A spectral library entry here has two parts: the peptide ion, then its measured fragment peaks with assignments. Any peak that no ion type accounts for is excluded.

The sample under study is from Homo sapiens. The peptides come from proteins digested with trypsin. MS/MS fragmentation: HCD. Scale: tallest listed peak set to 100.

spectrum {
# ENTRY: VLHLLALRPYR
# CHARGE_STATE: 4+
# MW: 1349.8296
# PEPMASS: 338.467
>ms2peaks
(110.072,43) <immonium H> / (112.088,1) <immonium R-NH3>
(157.134,5) <int LA-CO> / (175.120,8) <y1>
(185.130,3) <int LA> / (185.166,1) <a2>
(199.181,5) <int LL-CO> / (218.123,2) <y3^2+>
(223.157,21) <int LH-CO> / (227.177,3) <int LL>
(251.152,40) <int LH> / (341.233,1) <int ALR>
(350.221,10) <b3> / (352.716,5) <y5^2+>
(364.236,8) <int LHL> / (380.235,70) <y9^3+>
(388.235,27) <y6^2+> / (417.930,15) <y10^3+>
(435.236,10) <y3> / (444.777,41) <y7^2+>
(501.320,100) <y8^2+> / (569.849,22) <y9^2+>
(574.314,4) <y4-NH3> / (687.400,4) <y5-NH3>
(758.440,9) <y6-NH3> / (871.516,2) <y7-NH3>
}
Estimated probability: 99%

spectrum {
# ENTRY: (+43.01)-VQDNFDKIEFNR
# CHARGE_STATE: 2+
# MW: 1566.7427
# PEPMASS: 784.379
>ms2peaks
(115.087,48) <a1> / (120.081,31) <immonium F>
(143.081,34) <b1> / (175.119,53) <y1>
(230.076,17) <int DN> / (244.092,32) <int QD>
(271.140,16) <b2> / (289.162,29) <y2>
(358.134,17) <int QDN> / (436.230,64) <y3>
(565.273,100) <y4> / (678.357,83) <y5>
(704.337,25) <y11-H2O^2+> / (704.832,45) <y11-NH3^2+>
(713.340,17) <y11^2+> / (806.450,81) <y6>
(921.479,62) <y7> / (1068.546,41) <y8>
(1182.593,28) <y9> / (1280.585,18) <y10-NH3>
(1297.619,47) <y10>
}
Estimated probability: 99%

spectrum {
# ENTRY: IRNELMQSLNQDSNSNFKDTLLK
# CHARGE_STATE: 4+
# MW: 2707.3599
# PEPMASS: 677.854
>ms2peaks
(101.072,32) <immonium Q> / (104.054,42) <immonium M>
(120.082,21) <immonium F> / (129.103,24) <y1-H2O>
(130.087,16) <y1-NH3> / (147.114,24) <y1>
(187.145,71) <y3^2+> / (215.141,42) <int TL>
(260.199,18) <y2> / (474.332,15) <y4>
(477.750,17) <b8-H2O^2+> / (513.282,47) <b4>
(626.365,100) <b5> / (633.843,16) <y11^2+>
(691.356,28) <y12^2+> / (746.873,23) <y13-NH3^2+>
(755.386,24) <y13^2+> / (757.407,63) <b6>
(803.893,20) <y14-NH3^2+> / (804.396,25) <y14-NH3^2+ M+1>
(812.408,68) <y14^2+> / (812.908,78) <y14^2+ M+1>
(885.466,27) <b7> / (912.465,31) <y16^2+>
(954.491,29) <b8-H2O> / (972.499,34) <b8>
}
Estimated probability: 99%